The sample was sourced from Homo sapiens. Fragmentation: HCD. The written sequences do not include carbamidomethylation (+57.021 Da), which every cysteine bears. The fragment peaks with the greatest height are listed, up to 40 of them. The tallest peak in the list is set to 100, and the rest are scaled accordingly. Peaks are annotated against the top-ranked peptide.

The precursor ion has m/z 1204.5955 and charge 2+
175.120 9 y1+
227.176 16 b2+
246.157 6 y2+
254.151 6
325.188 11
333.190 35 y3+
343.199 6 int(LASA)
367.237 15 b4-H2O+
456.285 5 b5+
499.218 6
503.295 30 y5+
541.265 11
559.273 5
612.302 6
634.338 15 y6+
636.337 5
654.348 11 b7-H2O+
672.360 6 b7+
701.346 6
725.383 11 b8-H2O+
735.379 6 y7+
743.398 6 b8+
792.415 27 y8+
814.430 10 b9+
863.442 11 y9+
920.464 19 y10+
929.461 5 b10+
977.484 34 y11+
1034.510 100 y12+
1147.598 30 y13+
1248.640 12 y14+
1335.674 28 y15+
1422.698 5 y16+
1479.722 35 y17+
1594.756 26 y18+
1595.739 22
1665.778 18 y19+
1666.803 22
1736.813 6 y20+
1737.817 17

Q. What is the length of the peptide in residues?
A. Peptide length = 27 residues.

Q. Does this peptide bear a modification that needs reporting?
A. No modifications to list.

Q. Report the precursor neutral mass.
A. Taking the proton mass 1.00728 off the m/z and then multiplying by 2 gives 2407.176 Da.

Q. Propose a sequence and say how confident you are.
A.
- ILASASEAADGSSTLGGGAGTMGLSAR - 99%

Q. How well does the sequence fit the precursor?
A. The expected m/z is 1204.5897, making the error +4.8 ppm.

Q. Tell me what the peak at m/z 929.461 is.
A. At m/z 929.461 the ion is b10+, which denotes the first 10 residues (ILASASEAAD), charge 1+.